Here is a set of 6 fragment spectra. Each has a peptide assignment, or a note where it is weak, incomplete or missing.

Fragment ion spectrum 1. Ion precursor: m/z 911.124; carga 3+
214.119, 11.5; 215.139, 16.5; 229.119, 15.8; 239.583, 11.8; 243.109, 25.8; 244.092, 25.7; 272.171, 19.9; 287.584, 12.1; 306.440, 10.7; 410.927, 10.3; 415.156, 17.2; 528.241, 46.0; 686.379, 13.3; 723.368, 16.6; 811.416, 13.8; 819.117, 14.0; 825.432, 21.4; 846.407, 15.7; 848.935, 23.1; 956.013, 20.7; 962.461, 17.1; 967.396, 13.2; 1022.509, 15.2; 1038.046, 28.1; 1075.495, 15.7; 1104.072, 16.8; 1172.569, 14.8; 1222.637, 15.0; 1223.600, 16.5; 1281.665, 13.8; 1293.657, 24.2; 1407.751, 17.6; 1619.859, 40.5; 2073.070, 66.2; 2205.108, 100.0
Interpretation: [Carbamyl]-EAGNIMYTLTSTIAFLHEEGVVHR
Match probability: 40%
Precursor neutral mass: 2730.350 Da
Fragment ions:
ion	m/z
y7+	825.432
y8+ +H	962.461
y10+ +FL	1222.637
y11+ +A	1293.657
y18+	2073.070
b2+ +[Carbamyl]-EA	244.092
b4+ +GN	415.156
b5+ +I	528.241
internal-AGN	243.109

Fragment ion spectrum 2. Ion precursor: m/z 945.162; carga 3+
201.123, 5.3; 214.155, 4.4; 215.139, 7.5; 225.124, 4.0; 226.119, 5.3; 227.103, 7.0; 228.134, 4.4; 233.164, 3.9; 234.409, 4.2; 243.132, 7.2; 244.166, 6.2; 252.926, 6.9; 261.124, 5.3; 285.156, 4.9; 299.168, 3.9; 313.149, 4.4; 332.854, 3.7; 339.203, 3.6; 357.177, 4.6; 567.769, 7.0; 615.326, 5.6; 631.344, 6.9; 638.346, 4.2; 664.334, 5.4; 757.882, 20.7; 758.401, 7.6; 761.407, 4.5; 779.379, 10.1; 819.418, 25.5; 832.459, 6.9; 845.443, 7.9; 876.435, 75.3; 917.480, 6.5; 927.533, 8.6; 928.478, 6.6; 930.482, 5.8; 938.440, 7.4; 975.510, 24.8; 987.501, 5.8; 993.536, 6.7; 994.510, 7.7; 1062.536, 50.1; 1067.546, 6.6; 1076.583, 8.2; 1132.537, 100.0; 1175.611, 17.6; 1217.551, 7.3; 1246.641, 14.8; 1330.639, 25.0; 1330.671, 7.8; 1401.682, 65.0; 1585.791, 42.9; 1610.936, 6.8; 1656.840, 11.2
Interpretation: TDVAFHFSPSQIALAALSVGSTGGELQK as its M+2 isotope
Match probability: 90%
Modified residues: none
Calculated monoisotopic mass: 2830.4501 Da
Precursor neutral mass: 2832.464 Da (M+2 peak)
Fragment ions:
ion	m/z
y6+	631.344
y8+ +ST	819.418
y9+ +G	876.435
y10+ +V	975.510
y11+ +S	1062.536
y12+ +L	1175.611
y13+ +A	1246.641
b11+	1217.551
b12+ +I	1330.639
b13+ +A	1401.682
b14++ +L	757.882
b15+ +A	1585.791
b16+ +A	1656.840
y13-NH3++	615.326
internal-LS	201.123
internal-EL-CO	215.139
internal-EL-H2O	225.124
internal-EL	243.132
internal-PSQ	313.149
internal-GGEL	357.177

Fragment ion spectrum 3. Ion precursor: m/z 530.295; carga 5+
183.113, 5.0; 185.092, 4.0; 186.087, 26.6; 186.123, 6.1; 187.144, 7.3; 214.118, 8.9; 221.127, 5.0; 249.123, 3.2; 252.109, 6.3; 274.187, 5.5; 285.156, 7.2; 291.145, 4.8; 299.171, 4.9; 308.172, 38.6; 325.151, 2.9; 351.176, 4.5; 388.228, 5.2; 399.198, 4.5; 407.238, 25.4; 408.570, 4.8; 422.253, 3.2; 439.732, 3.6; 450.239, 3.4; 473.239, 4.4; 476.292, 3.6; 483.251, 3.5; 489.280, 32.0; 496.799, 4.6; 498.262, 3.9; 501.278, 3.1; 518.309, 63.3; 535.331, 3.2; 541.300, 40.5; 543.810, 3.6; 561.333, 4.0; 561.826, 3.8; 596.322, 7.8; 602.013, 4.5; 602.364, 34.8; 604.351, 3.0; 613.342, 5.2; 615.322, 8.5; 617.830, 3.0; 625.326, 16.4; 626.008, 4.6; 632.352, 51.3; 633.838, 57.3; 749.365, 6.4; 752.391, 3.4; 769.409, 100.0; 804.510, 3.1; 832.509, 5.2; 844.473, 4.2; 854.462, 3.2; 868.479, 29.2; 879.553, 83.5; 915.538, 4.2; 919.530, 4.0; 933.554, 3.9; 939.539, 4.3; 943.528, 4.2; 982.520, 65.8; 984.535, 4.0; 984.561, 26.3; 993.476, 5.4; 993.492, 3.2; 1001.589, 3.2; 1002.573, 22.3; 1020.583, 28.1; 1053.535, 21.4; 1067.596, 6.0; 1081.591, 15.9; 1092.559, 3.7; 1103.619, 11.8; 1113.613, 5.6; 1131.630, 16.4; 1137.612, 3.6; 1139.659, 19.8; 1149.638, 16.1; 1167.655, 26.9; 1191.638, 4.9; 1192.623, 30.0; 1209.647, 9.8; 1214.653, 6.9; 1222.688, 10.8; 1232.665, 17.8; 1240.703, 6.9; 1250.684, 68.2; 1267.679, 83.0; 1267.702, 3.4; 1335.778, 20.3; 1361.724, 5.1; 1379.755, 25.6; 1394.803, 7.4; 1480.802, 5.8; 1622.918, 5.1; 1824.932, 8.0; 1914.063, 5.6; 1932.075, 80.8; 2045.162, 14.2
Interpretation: [Carbamidomethyl]-LHVKPSISTFTLGQVNVHNPFVR
Match probability: 40%
Runners-up: LH[Carbamidomethyl]VKPSISTFTLGQVNVHNPFVR, 35%
Precursor neutral mass: 2646.439 Da
Fragment ions under the best match:
ion	m/z
y2+ +VR	274.187
y4+ +PF	518.309
y5+ +N	632.352
y6+ +H	769.409
y7+ +V	868.479
y8+ +N	982.520
y9+ +V	1081.591
y9++	541.300
y10+ +Q	1209.647
y11++ +G	633.838
y12+ +L	1379.755
y13+ +T	1480.802
b2+ +[Carbamidomethyl]-LH	308.172
b3+ +V	407.238
b4+ +K	535.331
b7+ +PSI	832.509
b8+ +S	919.530
b9+ +T	1020.583
b10+ +F	1167.655
y4-NH3+	501.278
y5-NH3+	615.322
y6-NH3+	752.391
y8-NH3++	483.251
y10-NH3+	1192.623
y11-NH3++	625.326
b9-H2O+	1002.573
b10-H2O+	1149.638
b11-H2O+	1250.684
a7+	804.510
a10+	1139.659
internal-PS	185.092
internal-GQ	186.087
internal-VN-CO	186.123
internal-VN	214.118
internal-TF-CO	221.127
internal-TF	249.123
internal-HN	252.109
internal-GQV	285.156
internal-LGQ	299.171
internal-NVH	351.176
internal-GQVN	399.198

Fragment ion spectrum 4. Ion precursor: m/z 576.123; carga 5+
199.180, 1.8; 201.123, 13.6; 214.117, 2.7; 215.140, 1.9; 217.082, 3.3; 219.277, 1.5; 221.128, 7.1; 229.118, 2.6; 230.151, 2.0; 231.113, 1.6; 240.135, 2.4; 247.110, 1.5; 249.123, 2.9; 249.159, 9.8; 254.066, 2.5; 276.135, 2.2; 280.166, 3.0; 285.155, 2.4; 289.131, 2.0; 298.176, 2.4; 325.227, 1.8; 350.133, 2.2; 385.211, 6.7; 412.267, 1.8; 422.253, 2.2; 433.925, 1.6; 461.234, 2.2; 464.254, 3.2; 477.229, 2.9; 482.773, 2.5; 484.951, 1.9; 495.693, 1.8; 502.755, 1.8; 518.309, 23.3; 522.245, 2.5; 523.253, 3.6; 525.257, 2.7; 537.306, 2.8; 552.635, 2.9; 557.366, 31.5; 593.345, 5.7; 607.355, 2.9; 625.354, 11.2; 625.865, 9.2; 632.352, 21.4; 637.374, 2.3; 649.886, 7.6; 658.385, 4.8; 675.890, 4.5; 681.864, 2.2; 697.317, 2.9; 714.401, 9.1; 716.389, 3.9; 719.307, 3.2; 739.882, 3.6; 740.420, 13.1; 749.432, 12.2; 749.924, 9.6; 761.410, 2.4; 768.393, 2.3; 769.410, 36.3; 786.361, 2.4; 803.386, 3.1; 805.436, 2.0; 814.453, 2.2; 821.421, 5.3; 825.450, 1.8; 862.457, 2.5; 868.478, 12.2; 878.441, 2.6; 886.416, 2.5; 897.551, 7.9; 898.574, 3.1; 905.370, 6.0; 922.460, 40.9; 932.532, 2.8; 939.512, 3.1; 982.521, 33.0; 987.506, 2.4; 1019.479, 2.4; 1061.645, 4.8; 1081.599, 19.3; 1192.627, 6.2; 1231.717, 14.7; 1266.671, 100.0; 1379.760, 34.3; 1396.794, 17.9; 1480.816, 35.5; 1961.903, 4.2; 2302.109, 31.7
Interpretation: TKLH[Carbamidomethyl]VKPSISTFTLGQVNVHNPFVR
Match probability: 65%
Runners-up: TKLHVK[Carbamidomethyl]PSISTFTLGQVNVHNPFVR, 5%
Precursor neutral mass: 2875.579 Da
Fragment ions under the best match:
ion	m/z
y4+	518.309
y5+ +N	632.352
y6+ +H	769.410
y6++	385.211
y7+ +V	868.478
y8+ +N	982.521
y9+ +V	1081.599
y11+ +GQ	1266.671
y12+ +L	1379.760
y13+ +T	1480.816
b2+ +TK	230.151
b4+ +LH[Carbamidomethyl]	537.306
b9+	1061.645
b12+ +STF	1396.794
b13++ +T	749.432
y10-NH3+	1192.627
y12-NH3++	681.864
y14-H2O++	805.436
b3-H2O+	325.227
b11-H2O+	1231.717
b13-H2O++	740.420
internal-SI	201.123
internal-VN	214.117
internal-TL	215.140
internal-TF-CO	221.128
internal-TF-H2O	231.113
internal-TF	249.123
internal-PSI-H2O	280.166
internal-GQV	285.155
internal-PSI	298.176
internal-H[Carbamidomethyl]VK	422.253

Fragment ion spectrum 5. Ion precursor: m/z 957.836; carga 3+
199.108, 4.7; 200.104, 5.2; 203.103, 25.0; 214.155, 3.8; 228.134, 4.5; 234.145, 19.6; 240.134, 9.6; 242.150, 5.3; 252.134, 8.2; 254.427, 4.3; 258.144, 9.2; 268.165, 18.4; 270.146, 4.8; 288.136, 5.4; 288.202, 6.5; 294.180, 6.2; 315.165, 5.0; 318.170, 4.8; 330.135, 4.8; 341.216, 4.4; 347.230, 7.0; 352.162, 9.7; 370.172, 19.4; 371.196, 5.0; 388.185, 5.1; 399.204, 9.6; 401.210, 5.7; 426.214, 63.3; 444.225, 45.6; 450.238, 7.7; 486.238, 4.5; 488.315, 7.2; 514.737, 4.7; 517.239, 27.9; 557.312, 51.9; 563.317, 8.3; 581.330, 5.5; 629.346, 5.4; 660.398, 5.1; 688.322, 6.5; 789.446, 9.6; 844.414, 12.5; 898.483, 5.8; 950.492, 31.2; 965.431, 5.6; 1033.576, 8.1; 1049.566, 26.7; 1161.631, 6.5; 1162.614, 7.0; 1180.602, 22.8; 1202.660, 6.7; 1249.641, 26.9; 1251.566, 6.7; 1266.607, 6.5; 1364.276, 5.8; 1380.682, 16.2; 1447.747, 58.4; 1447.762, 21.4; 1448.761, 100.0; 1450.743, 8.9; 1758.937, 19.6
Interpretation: [Carbamyl]-LTWLADTPTAPTIPAVMVNFDNLISK
Match probability: 40%
Precursor neutral mass: 2870.486 Da
Fragment ions:
ion	m/z
y2+ +SK	234.145
y3+ +I	347.230
y8+	950.492
y9+ +V	1049.566
y10+ +M	1180.602
y13+ +PAV	1447.762
y16+ +PTI	1758.937
b2+ +[Carbamyl]-LT	258.144
b3+ +W	444.225
b4+ +L	557.312
b7+ +ADT	844.414
b2-H2O+	240.134
b3-H2O+	426.214
internal-PTA-H2O	252.134
internal-PAV	268.165
internal-PTA	270.146
internal-NLI	341.216
internal-PAVM	399.204
internal-WLAD	486.238
internal-PTAPTI	581.330

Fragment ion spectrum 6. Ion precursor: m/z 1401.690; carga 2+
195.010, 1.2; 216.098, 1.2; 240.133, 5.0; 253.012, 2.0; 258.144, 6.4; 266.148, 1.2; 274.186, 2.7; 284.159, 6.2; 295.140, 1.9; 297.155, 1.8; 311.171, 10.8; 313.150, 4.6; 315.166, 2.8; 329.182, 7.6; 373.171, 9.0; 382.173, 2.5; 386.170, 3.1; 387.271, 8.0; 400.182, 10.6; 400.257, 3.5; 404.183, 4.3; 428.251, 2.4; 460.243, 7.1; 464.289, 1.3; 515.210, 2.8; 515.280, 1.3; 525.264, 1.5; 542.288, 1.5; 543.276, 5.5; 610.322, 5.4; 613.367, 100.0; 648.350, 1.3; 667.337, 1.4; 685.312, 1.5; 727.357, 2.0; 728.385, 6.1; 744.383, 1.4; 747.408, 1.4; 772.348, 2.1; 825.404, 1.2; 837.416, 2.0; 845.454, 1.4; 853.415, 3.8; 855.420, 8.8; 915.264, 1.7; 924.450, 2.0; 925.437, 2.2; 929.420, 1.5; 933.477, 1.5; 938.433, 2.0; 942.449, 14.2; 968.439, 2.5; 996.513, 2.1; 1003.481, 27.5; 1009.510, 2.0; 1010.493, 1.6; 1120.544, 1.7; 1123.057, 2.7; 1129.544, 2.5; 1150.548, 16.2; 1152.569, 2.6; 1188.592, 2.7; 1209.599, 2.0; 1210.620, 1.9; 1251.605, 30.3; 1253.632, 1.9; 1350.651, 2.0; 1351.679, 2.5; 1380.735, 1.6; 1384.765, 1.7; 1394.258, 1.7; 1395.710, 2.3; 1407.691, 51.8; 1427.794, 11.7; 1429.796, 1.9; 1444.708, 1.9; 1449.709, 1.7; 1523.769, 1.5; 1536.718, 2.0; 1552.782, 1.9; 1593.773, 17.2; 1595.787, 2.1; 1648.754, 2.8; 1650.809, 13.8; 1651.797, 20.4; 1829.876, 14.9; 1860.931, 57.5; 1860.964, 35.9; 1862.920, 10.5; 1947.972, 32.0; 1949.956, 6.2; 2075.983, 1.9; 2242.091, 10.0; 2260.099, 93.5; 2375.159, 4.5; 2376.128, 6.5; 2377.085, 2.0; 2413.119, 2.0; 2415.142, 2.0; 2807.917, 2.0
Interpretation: GISAVDPSQSPLGWGVTFGW[Dioxidation]DPELVR
Match probability: 90%
Modified residues: dioxidation on W20
Calculated monoisotopic mass: 2801.3661 Da
Precursor neutral mass: 2801.365 Da
Fragment ions:
ion	m/z
y2+ +VR	274.186
y3+ +L	387.271
y5+ +PE	613.367
y6+ +D	728.385
y8+ +GW[Dioxidation]	1003.481
y9+ +F	1150.548
y10+ +T	1251.605
y11+ +V	1350.651
y12+ +G	1407.691
y13+ +W	1593.773
y14+ +G	1650.809
y16+ +PL	1860.931
y17+ +S	1947.972
y18+ +Q	2075.983
y20+ +PS	2260.099
y21+ +D	2375.159
b3+ +GIS	258.144
b4+ +A	329.182
b5+ +V	428.251
b6+ +D	543.276
b8+ +PS	727.357
b9+ +Q	855.420
b10+ +S	942.449
b12+ +PL	1152.569
b13+ +G	1209.599
b14+ +W	1395.710
y7-NH3+	929.420
y20-H2O+	2242.091
b3-H2O+	240.133
b4-H2O+	311.171
b6-H2O+	525.264
b9-H2O+	837.416
b10-H2O+	924.450
b10-NH3+	925.437
a5+	400.257
a6+	515.280
internal-SQ	216.098
internal-PSQ-H2O	295.140
internal-PSQ	313.150
internal-SAVD	373.171
internal-PSQS	400.182
internal-PSQSPL	610.322

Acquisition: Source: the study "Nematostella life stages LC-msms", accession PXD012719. The sample material stems from Nematostella vectensis. Protease used: trypsin. Instrument used: Q Exactive. Multiply charged fragments may be listed at their singly charged m/z, since the data were charge-deconvoluted.